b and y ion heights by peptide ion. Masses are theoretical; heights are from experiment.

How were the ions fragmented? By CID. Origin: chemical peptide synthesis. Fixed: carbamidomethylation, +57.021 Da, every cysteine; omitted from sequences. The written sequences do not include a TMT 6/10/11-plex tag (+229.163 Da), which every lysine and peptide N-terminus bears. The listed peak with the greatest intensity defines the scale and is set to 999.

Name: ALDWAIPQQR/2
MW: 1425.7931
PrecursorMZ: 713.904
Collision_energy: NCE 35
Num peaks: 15
301.207 130 b1
414.291 80 b2
431.236 30 y3
528.289 390 y4
529.318 999 b3
641.373 80 y5
715.398 10 b4
786.435 280 b5
898.489 889 y7
899.519 789 b6
996.572 20 b7
1013.516 110 y8
1124.630 20 b8
1126.600 70 y9
1252.689 40 b9

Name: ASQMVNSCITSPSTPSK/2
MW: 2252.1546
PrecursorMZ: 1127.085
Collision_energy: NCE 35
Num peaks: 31
376.276 120 y1
388.239 30 b2
463.308 30 y2
516.298 150 b3
517.290 30 y8²⁺
560.361 639 y3
647.338 260 b4
661.408 110 y4
746.407 260 b5
748.440 70 y5
845.493 999 y6
860.450 220 b6
932.525 400 y7
933.469 90 y15²⁺
947.482 100 b7
1033.573 410 y8
1107.512 180 b8
1146.657 90 y9
1220.596 280 b9
1306.687 70 y10
1321.644 310 b10
1393.719 160 y11
1408.676 430 b11
1505.729 10 b12
1507.762 180 y12
1592.761 70 b13
1606.831 90 y13
1693.809 230 b14
1737.871 50 y14
1877.893 30 b16
1952.962 30 y16

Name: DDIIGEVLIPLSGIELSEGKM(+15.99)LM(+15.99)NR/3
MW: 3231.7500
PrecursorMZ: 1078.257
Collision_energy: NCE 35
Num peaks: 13
460.224 400 b2
573.308 200 b3
686.392 400 b4
872.456 400 b6
971.525 400 b7
1018.540 400 y16²⁺
1084.609 400 b8
1181.158 200 y19²⁺
1197.693 999 b9
1274.190 400 y21²⁺
1330.732 400 y22²⁺
1387.274 400 y23²⁺
1444.787 200 y24²⁺

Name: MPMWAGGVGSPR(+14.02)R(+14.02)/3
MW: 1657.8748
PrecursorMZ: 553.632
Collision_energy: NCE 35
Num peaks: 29
189.135 110 y1
228.656 40 y3²⁺
272.172 20 y4²⁺
300.682 50 y5²⁺
350.217 40 y6²⁺
359.251 10 y2
361.211 300 b1
378.727 60 y7²⁺
407.238 110 y8²⁺
442.757 100 y9²⁺
456.304 80 y3
458.263 40 b2
535.796 100 y10²⁺
589.304 380 b3
600.358 180 y5
601.317 90 y11²⁺
649.843 999 y12²⁺
699.426 40 y6
735.881 340 b12²⁺
756.448 40 y7
775.383 190 b4
813.469 70 y8
846.420 110 b5
884.506 20 y9
903.442 50 b6
960.463 220 b7
1059.532 20 b8
1116.553 10 b9
1203.585 20 b10

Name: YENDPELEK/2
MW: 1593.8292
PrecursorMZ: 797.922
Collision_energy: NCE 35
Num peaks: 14
376.276 90 y1
393.234 40 b1
505.318 40 y2
522.276 60 b2
618.402 100 y3
636.319 40 b3
751.346 999 b4
844.498 929 y5
959.525 30 y6
977.441 50 b6
1073.568 50 y7
1090.525 20 b7
1202.610 30 y8
1219.568 50 b8

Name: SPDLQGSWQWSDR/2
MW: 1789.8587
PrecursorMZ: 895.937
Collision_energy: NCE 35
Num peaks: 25
317.202 240 b1
377.178 30 y3
414.255 10 b2
511.228 40 y8²⁺
529.282 959 b3
563.257 90 y4
631.799 10 y10²⁺
642.366 110 b4
691.316 60 y5
737.839 70 y12²⁺
770.425 220 b5
827.446 90 b6
877.395 110 y6
914.478 100 b7
964.427 70 y7
1021.449 280 y8
1100.557 80 b8
1149.507 120 y9
1228.616 200 b9
1262.591 999 y10
1377.618 40 y11
1414.695 70 b10
1474.671 629 y12
1501.727 20 b11
1616.754 400 b12

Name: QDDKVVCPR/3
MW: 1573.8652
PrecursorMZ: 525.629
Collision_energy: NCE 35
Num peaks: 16
175.119 40 y1
272.172 40 y2
315.673 10 y5²⁺
358.229 60 b1
432.202 30 y3
473.256 490 b2
494.302 999 y6²⁺
531.271 40 y4
551.816 569 y7²⁺
572.342 340 b6²⁺
588.283 470 b3
609.329 110 y8²⁺
630.339 50 y5
652.358 310 b7²⁺
700.884 220 b8²⁺
945.541 10 b4

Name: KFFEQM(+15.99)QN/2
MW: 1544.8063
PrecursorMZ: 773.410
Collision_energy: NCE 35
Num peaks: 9
505.807 133 b4²⁺
569.837 266 b5²⁺
587.428 200 b1
643.354 266 b6²⁺
707.384 999 b7²⁺
734.497 133 b2
881.565 133 b3
1010.608 266 b4
1138.666 200 b5

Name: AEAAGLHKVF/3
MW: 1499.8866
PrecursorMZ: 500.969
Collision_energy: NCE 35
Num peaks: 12
380.239 517 y4²⁺
430.250 172 b2
436.781 551 y5²⁺
440.248 999 b7²⁺
465.292 69 y6²⁺
536.329 103 y8²⁺
572.324 69 b4
618.877 34 b8²⁺
622.413 517 y3
629.346 448 b5
742.430 792 b6
759.471 172 y4

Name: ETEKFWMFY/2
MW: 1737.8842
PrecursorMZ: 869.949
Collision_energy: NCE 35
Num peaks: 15
329.150 10 y2
359.213 40 b1
460.260 30 b2
473.784 60 b4²⁺
547.318 200 b5²⁺
589.303 60 b3
640.358 420 b6²⁺
705.878 999 b7²⁺
779.412 699 b8²⁺
946.561 30 b4
1093.629 50 b5
1150.596 70 y6
1279.709 60 b6
1380.686 50 y8
1410.749 20 b7